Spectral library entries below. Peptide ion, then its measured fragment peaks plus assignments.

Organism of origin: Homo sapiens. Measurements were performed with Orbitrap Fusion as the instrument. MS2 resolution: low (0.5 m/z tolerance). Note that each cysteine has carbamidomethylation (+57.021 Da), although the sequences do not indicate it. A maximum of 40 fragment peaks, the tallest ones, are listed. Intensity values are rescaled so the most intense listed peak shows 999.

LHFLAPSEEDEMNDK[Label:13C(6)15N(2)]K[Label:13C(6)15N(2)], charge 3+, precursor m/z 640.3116
(155.08,301) "y1";(166.01,286);(169.09,184);(185.08,347);(197.09,319);(201.11,290);(214.16,238);(223.10,256) "a2";(233.15,438) "b2-18";(234.11,528);
(249.19,229);(251.09,999) "b2";(252.04,288);(261.14,297) "y4(2+)";(291.21,359) "y2";(296.17,280);(398.27,661) "b3";(399.28,239) "b3 13C";(469.23,321);(511.25,249) "b4";
(520.23,241) "y4";(554.30,206) "a5";(582.36,738) "b5";(583.42,292) "b5 13C";(632.19,188);(651.32,302) "y5";(669.37,478) "y11(2+)";(670.40,177);(780.34,275) "y6";(838.31,187);
(853.37,398);(854.37,176);(895.35,366) "y7";(896.38,186) "y7 13C";(1013.54,187);(1014.50,185);(1024.42,254) "y8 or b9";(1038.45,279);(1240.37,241) "y10";(1337.47,247) "y11"
Confidence: 99%

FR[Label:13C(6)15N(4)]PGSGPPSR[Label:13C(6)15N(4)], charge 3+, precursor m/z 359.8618
(110.07,401);(120.14,330) "immonium F";(122.08,129);(127.10,127);(129.12,147);(130.10,118);(136.10,125);(137.14,131);(147.11,90);(155.07,144);
(167.04,160);(185.13,587) "y1";(193.03,97);(233.70,143) "y4(2+)";(251.11,100);(254.10,115) "y2-18";(259.10,88);(272.18,113) "y2";(296.20,81) "b2-18";(297.16,452);
(314.18,213) "b2";(319.78,121);(321.19,115);(326.16,82);(351.16,250) "y3-18";(369.21,999) "y3";(370.23,118) "y3 13C";(371.22,92);(375.21,106);(456.28,109);
(466.20,138) "y4 or y9(2+)";(468.22,99) "b4";(484.29,159);(527.25,88);(537.26,78) "b5-18";(584.28,466);(585.25,113);(593.34,105) "y6-17";(612.32,345) "b6";(621.37,125)
Confidence: 99%

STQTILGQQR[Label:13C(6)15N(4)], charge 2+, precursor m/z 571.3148
(120.11,177);(127.11,205);(129.08,139);(136.04,223);(137.07,241);(143.04,139);(155.08,241);(157.09,130);(171.03,253) "b2-18";(175.11,129);
(185.11,485) "y1";(189.07,134) "b2";(212.09,266);(230.08,159);(244.08,185);(288.18,144);(299.10,131) "b3-18";(313.15,145) "y2";(340.89,213);(400.17,261) "b4-18";
(418.11,134) "b4";(449.30,240);(456.27,211);(459.46,138);(468.36,254);(498.26,812) "y4";(499.18,129) "y4 13C";(506.48,215);(513.23,133) "b5-18";(561.86,396) "p-18(2+)";
(562.98,122);(611.34,999) "y5";(612.28,302) "y5 13C";(663.40,122);(724.44,472) "y6";(725.42,164) "y6 13C";(825.42,622) "y7";(826.38,295) "y7 13C";(936.46,129) "y8-17";(953.48,144) "y8"
Confidence: 99%

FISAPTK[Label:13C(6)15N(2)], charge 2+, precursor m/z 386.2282
(86.18,577) "immonium L/I";(87.18,36);(90.15,57);(105.13,98);(110.15,31);(120.11,999);(121.12,62);(129.14,87);(130.09,25);(131.09,25);
(136.11,93);(137.14,183) "y1-18";(147.12,27);(155.12,154) "y1";(169.11,21);(171.07,84);(181.12,67);(183.14,73);(199.05,131);(211.17,45);
(216.09,131);(217.11,33);(222.37,22);(233.13,260) "a2";(234.14,133);(238.13,61) "y2-18";(248.16,22);(256.17,165) "y2";(266.12,47);(298.20,31);
(335.22,85) "y3-18";(347.25,27);(353.19,492) "y3";(354.18,47) "y3 13C";(424.22,52) "y4";(444.24,103);(511.32,146) "y5";(512.27,26) "y5 13C";(557.32,22);(624.36,29) "y6"
Confidence: 99%

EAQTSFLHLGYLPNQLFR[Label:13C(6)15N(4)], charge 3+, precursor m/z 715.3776
(173.10,159) "a2";(183.09,145) "b2-18";(185.08,130) "y1";(200.08,78);(212.10,85);(223.16,73) "y3(2+)";(251.10,142);(276.09,91);(311.10,143) "b3-18";(332.19,78) "y2";
(340.14,71);(392.86,226) "y6(2+)";(398.20,74);(558.27,70);(573.36,86) "y4";(684.51,105) "y11(2+)";(687.35,185) "y5";(767.40,83) "y6-17";(784.41,999) "y6";(785.40,390) "y6 13C";
(786.38,83);(858.03,66) "y14(2+)";(896.37,70) "b8-18";(897.45,160) "y7";(898.42,73) "y7 13C";(908.64,68) "y15(2+)";(963.78,67);(1060.55,123) "y8";(1061.53,67) "y8 13C";(1066.50,129) "b10-18";
(1067.47,97) "b10-18 13C";(1117.53,658) "y9";(1118.51,394) "y9 13C";(1119.53,124);(1229.57,103) "b11-18";(1230.60,414) "y10";(1231.60,271) "y10 13C";(1232.63,87);(1367.65,138) "y11";(1368.64,74) "y11 13C"
Confidence: 99%

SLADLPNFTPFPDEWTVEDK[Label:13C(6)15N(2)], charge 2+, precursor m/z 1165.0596
(173.06,272) "a2";(185.07,111);(201.10,430) "b2";(212.07,274);(229.10,123);(270.14,144) "y2";(272.09,144) "b3";(300.13,154);(342.12,107);(359.14,268) "a4";
(369.13,194) "b4-18";(381.12,112) "y3-18";(387.17,379) "b4";(388.15,100) "b4 13C";(399.18,150) "y3";(442.18,152);(460.19,195);(472.25,127) "a5";(498.25,104) "y4";(500.27,114) "b5";
(528.15,108);(599.31,146) "y5";(785.34,156) "y6";(858.33,108) "b8";(914.40,181) "y7";(915.53,164);(972.34,135);(1055.22,184);(1056.23,125);(1125.64,98);
(1126.46,525) "y9";(1127.44,289) "y9 13C";(1216.46,96);(1273.52,122) "y10";(1370.54,999) "y11";(1371.54,588) "y11 13C";(1471.61,273) "y12";(1472.61,160) "y12 13C";(1829.63,263);(1830.62,167)
Confidence: 99%